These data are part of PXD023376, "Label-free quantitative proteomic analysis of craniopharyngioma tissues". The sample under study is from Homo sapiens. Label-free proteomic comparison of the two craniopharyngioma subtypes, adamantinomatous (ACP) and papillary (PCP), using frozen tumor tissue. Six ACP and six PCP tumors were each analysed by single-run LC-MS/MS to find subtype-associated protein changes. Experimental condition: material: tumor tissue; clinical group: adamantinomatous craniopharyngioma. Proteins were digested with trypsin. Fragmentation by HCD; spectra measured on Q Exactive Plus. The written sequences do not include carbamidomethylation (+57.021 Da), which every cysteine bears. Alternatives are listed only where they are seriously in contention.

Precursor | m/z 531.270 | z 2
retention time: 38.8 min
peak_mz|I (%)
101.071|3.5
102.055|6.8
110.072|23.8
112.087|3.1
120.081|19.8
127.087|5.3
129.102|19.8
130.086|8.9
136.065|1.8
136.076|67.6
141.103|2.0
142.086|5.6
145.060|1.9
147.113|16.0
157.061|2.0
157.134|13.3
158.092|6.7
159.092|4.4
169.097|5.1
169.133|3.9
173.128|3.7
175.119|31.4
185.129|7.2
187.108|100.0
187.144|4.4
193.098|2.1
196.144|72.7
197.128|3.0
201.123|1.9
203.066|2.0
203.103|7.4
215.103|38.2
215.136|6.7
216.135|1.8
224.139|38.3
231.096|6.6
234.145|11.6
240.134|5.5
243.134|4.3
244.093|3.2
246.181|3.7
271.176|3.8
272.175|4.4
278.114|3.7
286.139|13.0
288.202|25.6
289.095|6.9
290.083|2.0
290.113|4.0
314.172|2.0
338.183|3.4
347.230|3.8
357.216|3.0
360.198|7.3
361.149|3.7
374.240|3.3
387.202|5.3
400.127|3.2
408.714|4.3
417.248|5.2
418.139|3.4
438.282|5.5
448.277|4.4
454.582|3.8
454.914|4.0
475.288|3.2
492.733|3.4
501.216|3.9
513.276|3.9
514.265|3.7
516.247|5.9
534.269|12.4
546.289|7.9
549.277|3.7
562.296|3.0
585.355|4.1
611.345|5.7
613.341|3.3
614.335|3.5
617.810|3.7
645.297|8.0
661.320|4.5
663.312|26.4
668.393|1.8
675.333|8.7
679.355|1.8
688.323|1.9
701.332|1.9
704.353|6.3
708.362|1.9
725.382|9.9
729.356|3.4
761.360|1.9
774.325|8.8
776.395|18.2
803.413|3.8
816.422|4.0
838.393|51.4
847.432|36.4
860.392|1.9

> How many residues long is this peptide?
Residue count: 9.

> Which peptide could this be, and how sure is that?
DVALECQVK
Estimated confidence: confident, 99%
Other contenders: -

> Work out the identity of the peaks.
101.071 (Imm-Q) | 102.055 (Imm-E) | 129.102 (y1-H2O+) | 130.086 (y1-NH3+) | 147.113 (y1+) | 187.108 (a2+) | 215.103 (b2+) | 246.181 (y2+) | 286.139 (b3+) | 314.172 (internal ALE) | 357.216 (y3-NH3+) | 374.240 (y3+) | 400.127 (internal ECQ-H2O) | 418.139 (internal ECQ) | 534.269 (y4+) | 645.297 (y5-H2O+) | 663.312 (y5+) | 776.395 (y6+) | 847.432 (y7+)

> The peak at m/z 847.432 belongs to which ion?
That peak, m/z 847.432, is y7+: the last 7 residues (ALECQVK), charge 1+.